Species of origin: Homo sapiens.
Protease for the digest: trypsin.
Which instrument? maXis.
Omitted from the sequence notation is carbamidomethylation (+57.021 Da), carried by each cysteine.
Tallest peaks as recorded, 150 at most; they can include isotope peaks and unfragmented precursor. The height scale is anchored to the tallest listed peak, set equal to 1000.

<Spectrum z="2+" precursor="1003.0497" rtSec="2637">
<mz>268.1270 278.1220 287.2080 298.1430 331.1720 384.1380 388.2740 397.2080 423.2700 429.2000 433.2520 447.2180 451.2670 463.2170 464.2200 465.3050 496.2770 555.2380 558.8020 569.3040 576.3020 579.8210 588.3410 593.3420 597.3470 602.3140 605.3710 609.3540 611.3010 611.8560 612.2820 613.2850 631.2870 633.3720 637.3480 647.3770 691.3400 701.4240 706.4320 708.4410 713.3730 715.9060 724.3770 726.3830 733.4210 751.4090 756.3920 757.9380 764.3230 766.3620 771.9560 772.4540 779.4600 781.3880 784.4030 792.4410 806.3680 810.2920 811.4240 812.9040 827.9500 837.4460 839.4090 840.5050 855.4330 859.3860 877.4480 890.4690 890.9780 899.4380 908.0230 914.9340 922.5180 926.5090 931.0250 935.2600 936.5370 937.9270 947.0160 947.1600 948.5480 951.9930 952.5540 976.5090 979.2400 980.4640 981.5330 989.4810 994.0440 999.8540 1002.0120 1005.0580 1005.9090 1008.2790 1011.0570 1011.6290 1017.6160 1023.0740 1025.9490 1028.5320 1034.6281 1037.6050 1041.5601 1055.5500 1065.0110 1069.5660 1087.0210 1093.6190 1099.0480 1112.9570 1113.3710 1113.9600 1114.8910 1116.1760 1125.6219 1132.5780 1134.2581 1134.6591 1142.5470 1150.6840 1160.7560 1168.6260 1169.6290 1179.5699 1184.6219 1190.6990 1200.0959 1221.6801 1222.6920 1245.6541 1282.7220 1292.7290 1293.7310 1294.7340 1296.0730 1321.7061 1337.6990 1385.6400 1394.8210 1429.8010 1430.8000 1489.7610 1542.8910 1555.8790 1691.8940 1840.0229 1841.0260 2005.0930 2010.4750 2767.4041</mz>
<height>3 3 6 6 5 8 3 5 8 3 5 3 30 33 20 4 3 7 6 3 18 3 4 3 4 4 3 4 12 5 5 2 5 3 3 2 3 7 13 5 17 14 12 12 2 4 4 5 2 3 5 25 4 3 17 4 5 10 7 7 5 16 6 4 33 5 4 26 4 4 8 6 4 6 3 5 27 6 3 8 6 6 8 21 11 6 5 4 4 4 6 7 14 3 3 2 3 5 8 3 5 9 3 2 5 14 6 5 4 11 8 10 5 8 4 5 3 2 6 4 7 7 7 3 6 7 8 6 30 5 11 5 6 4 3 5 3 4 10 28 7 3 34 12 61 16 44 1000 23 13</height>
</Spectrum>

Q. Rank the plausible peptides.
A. {"LLSHCLLVTLAAHLPAEF": "99%"}

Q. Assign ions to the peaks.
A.
| m/z | ion |
|---|---|
| 463.2170 | y4 |
| 576.3020 | y5 +L |
| 713.3730 | y6 +H |
| 784.4030 | y7 +A |
| 855.4330 | y8 +A |
| 1069.5660 | y10 +TL |
| 1168.6260 | y11 +V |
| 1394.8210 | y13 +LL |
| 1691.8940 | y15 +HC |
| 451.2670 | b4 |
| 611.3010 | b5 +C |
| 724.3770 | b6 +L |
| 936.5370 | b8 +LV |
| 1150.6840 | b10 +TL |
| 1292.7290 | b12 +AA |
| 1429.8010 | b13 +H |
| 1542.8910 | b14 +L |
| 771.9560 | b14(2+) |
| 1840.0229 | b17 +PAE |
| 837.4460 | y15-H2O(2+) |
| 433.2520 | b4-H2O |
| 423.2700 | a4 |
| 994.0440 | precursor-H2O(2+) |
| 2005.0930 | precursor |
| 298.1430 | int PAE |
| 464.2200 | y4 13C |
| 1169.6290 | y11 13C |
| 1293.7310 | b12 13C |
| 1294.7340 | b12 13C2 |
| 1430.8000 | b13 13C |

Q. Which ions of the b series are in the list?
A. b4, b5, b6, b8, b10, b12, b13, b14 and b17.

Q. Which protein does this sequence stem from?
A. Hemoglobin subunit alpha (HBA1, P69905), residues 101 to 118.

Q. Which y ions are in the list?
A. y4, y5, y6, y7, y8, y10, y11, y13 and y15.

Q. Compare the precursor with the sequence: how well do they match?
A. Calculation gives m/z 1003.0506, hence an error of -0.9 ppm.